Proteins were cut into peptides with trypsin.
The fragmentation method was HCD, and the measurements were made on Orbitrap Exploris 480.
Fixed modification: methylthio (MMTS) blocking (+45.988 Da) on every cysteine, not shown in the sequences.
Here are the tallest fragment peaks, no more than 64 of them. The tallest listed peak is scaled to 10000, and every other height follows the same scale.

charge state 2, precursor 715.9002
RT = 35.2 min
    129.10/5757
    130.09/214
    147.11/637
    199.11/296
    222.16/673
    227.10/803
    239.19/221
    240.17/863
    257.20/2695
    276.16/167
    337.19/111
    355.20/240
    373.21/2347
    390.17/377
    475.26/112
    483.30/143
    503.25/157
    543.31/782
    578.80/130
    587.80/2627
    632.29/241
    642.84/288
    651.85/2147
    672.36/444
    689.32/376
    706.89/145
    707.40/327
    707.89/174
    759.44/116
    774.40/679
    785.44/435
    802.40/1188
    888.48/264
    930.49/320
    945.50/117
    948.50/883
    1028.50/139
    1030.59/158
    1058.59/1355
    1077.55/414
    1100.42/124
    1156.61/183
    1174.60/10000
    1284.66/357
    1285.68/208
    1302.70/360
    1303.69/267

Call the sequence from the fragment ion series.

Precursor m/z 715.9002 at 2+ works out to 1429.786 Da neutral mass.

Series: y; read from: C-terminus; start: water plus a proton (19.018):
y1 147.11: +128.09 = K
y2 276.16: +129.05 = E
y3 373.21: +97.05 = P
y5 543.31: +170.10 = a gap that fits A + V, or G + L/I (order open)
y6 672.36: +129.05 = E
y7 785.44: +113.08 = L/I
y8 948.50: +163.06 = Y
y9 1077.55: +129.05 = E
y10 1174.60: +97.05 = P
y11 1302.70: +128.10 = K
Going from the last y ion to the whole peptide (MH+): 128.09 = K

In the b series, reading runs from the N-terminus and begins at a proton (1.007):
b2 257.20: +256.19 = a gap consistent with K + K
b4 483.30: +226.10 = a gap that fits E + P (order open)
b6 759.44: +276.14 = a gap that fits L/I + Y (order open)
b7 888.48: +129.04 = E
b8 945.50: +57.02 = G
b9 1058.59: +113.09 = L/I
From the final b ion to the full peptide (MH+, water subtracted): 354.19 = an unresolved gap

The sequence assigned to this spectrum is KKPEYLEGLPEK, and its computed mass is 1429.782 Da. The mass differences alone cannot distinguish L from I.

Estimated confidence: very strong
What each peak is: 147.11 y1, 276.16 y2, 373.21 y3, 543.31 y5, 672.36 y6, 785.44 y7, 948.50 y8, 1077.55 y9, 1174.60 y10, 587.80 y10++, 1302.70 y11, 651.85 y11++, 257.20 b2, 483.30 b4, 759.44 b6, 888.48 b7, 945.50 b8, 1058.59 b9, 642.84 b11++, 129.10 y1-H2O, 130.09 y1-NH3, 355.20 y3-H2O, 930.49 y8-H2O, 578.80 y10-H2O++, 239.19 b2-H2O, 240.17 b2-NH3, 706.89 precursor-H2O++, 199.11 PE-CO internal, 227.10 PE internal, 390.17 PEY internal, 503.25 PEYL internal, 632.29 PEYLE internal, 689.32 PEYLEG internal